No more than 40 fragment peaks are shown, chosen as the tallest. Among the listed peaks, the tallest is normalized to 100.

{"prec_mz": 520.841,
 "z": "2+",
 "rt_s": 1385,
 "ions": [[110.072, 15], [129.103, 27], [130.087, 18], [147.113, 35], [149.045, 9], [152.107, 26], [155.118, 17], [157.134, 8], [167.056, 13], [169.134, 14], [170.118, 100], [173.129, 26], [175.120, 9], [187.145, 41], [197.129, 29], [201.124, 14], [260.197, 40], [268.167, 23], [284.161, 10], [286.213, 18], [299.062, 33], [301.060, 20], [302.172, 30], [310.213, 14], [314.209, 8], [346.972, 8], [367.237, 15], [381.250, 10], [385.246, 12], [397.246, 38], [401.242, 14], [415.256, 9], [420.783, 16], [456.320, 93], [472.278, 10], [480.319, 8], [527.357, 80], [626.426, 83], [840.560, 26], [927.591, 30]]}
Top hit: LSK(hib)VAPVIK [90%]
Mods: hydroxyisobutyrylation on K3 | Molecular formula: C49H89N11O13 | Theoretical neutral mass: 1039.6641 Da | Explained intensity: 71% | Bonds covered: 7 of 8 | Taxon: Mus musculus | Order not fixed by the main ion series: P6-V7
Fragment annotation: [(147.113, "y1 +K"), (260.197, "y2 +I"), (456.320, "y4 +PV"), (527.357, "y5 +A"), (626.426, "y6 +V"), (840.560, "y7 +K(hib)"), (420.783, "y7(2+)"), (927.591, "y8 +S"), (201.124, "b2 +LS"), (415.256, "b3 +K(hib)"), (129.103, "y1-H2O"), (130.087, "y1-NH3"), (397.246, "b3-H2O"), (173.129, "a2"), (169.134, "internal-PV-CO"), (197.129, "internal-PV"), (268.167, "internal-VAP"), (284.161, "internal-SK(hib)-H2O"), (286.213, "internal-K(hib)V-CO"), (302.172, "internal-SK(hib)"), (310.213, "internal-PVI"), (314.209, "internal-K(hib)V"), (367.237, "internal-VAPV"), (381.250, "internal-APVI"), (385.246, "internal-K(hib)VA"), (401.242, "internal-SK(hib)V"), (472.278, "internal-SK(hib)VA")]

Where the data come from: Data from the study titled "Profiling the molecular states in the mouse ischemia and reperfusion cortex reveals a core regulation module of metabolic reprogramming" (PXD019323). The sample material stems from Mus musculus. Protease used: trypsin. Recorded with HCD fragmentation (instrument: Q Exactive Plus).